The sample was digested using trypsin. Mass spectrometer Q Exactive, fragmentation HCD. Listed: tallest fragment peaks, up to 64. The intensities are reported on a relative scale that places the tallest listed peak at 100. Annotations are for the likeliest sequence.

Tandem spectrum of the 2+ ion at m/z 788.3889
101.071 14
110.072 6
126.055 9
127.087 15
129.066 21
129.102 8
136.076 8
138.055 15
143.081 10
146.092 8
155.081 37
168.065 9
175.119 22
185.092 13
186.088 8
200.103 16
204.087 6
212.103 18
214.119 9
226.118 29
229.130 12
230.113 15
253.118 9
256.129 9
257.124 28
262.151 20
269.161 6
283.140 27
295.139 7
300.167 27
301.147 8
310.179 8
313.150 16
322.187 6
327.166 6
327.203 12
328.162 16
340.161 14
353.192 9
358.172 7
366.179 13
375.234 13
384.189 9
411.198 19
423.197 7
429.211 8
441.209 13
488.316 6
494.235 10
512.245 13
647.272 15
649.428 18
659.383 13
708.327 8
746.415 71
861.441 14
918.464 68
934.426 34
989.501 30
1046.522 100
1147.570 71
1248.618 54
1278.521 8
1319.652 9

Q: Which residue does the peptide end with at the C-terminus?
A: R (arginine).

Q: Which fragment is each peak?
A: 175.12 (y1 +R) | 262.15 (y2 +S) | 375.23 (y3 +L) | 488.32 (y4 +L) | 659.38 (y6 +GN) | 746.42 (y7 +S) | 861.44 (y8 +D) | 918.46 (y9 +G) | 989.50 (y10 +A) | 1046.52 (y11 +G) | 1147.57 (y12 +T) | 1248.62 (y13 +T) | 1319.65 (y14 +A) | 129.07 (b2 +GA) | 200.10 (b3 +A) | 257.12 (b4 +G) | 328.16 (b5 +A) | 429.21 (b6 +T) | 411.20 (b6-18) | 512.25 (b7-18) | 101.07 (a2) | 229.13 (a4) | 300.17 (a5) | 143.08 (internal AA) | 186.09 (internal GAG) | 212.10 (internal GAT-18) | 230.11 (internal GAT)

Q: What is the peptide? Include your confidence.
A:
1. GAAGATTGAGDSGNLLSR (confident)

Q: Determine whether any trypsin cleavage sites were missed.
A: Count: 0.

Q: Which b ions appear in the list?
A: b2, b3, b4, b5 and b6.